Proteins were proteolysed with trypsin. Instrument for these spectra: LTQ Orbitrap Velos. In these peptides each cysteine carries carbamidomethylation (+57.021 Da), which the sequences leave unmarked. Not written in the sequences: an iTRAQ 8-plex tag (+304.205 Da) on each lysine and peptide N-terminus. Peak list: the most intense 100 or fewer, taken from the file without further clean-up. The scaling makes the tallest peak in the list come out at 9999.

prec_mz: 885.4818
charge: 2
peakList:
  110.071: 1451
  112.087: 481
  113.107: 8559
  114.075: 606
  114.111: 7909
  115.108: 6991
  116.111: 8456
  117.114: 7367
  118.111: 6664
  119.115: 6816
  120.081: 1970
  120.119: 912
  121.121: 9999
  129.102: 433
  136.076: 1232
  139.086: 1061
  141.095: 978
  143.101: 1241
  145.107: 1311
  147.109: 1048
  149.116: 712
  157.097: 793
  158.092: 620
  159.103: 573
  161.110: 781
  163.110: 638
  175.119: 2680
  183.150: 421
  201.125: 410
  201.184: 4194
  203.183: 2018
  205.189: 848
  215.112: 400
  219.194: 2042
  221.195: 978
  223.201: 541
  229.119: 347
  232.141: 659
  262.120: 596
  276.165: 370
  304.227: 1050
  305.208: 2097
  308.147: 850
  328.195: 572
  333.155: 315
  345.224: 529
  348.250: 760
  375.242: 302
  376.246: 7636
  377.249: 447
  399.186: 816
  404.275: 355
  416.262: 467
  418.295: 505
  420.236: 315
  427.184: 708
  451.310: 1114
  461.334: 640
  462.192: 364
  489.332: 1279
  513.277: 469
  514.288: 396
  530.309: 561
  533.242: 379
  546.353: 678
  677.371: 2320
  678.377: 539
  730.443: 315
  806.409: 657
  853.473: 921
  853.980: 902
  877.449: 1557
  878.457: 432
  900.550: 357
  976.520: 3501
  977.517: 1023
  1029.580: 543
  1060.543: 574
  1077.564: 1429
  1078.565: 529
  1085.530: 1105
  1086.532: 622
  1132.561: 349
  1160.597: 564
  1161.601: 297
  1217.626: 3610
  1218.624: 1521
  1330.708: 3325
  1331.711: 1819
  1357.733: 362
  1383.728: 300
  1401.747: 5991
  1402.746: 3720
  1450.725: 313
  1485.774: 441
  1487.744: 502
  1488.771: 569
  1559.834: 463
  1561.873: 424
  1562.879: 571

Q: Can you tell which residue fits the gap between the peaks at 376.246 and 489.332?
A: That is a gap of 113.086, so it matches leucine or isoleucine (L/I) (residue mass 113.084).

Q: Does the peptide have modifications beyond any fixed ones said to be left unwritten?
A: Yes. The peptide carries the following: oxidation on M4.

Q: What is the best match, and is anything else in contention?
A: {"ALGM(ox)TVAEFNALGR": "99%"}

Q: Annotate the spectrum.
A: 112.087 imm. R-NH3, 113.107 reporter, 114.111 reporter, 115.108 reporter, 116.111 reporter, 117.114 reporter, 118.111 reporter, 119.115 reporter, 120.119 reporter, 121.121 reporter, 158.092 y1-NH3, 175.119 y1, 215.112 y2-NH3, 232.141 y2, 328.195 y3-NH3, 333.155 internal FNA, 345.224 y3, 348.250 a1, 376.246 b1, 377.249 b1+i, 416.262 y4, 461.334 a2, 489.332 b2, 513.277 y5-NH3, 530.309 y5, 546.353 b3, 677.371 y6, 678.377 y6+i, 730.443 b5-CH4SO, 806.409 y7, 853.473 prec-CH4SO(2+), 853.980 prec-CH4SO(2+)+i, 877.449 y8, 878.457 y8+i, 976.520 y9, 977.517 y9+i, 1029.580 b8-CH4SO, 1060.543 y10-NH3, 1077.564 y10, 1078.565 y10+i, 1160.597 y11-CH4SO, 1161.601 y11-CH4SO+i, 1217.626 y12-CH4SO, 1218.624 y12-CH4SO+i, 1330.708 y13-CH4SO, 1331.711 y13-CH4SO+i

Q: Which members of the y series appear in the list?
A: y1, y2, y3, y4, y5, y6, y7, y8, y9 and y10.

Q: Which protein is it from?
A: DUF4168 domain-containing protein (PTTT1_LOCUS4882, A0A8J9SEI0), residues 136 to 149.

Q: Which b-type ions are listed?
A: b1, b2 and b3.

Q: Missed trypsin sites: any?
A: Missed sites: 0.